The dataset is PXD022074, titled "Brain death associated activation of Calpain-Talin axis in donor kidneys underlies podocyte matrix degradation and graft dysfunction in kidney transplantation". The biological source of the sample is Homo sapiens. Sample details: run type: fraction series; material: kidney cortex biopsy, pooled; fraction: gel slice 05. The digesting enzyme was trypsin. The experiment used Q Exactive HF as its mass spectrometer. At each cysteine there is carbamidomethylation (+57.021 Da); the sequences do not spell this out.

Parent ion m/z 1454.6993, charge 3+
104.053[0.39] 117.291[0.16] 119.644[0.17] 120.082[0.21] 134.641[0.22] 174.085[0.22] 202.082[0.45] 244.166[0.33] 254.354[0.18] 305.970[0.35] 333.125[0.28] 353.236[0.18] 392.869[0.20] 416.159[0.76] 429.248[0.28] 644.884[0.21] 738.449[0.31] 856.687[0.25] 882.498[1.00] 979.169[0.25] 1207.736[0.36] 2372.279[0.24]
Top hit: NSMTFSGPVEDMFGYTVQQYENEEGKWVLIGSPLVGQPK 60%; other 40%
Neutral mass: 4361.076 Da
Peak identities: 882.50 = y9, 416.16 = b4-H2O, 202.08 = b2, 104.05 = imm(M), 1207.74 = y12, 244.17 = y2, 738.45 = y7, 429.25 = y4, 333.13 = b3, 174.09 = a2, 120.08 = imm(F)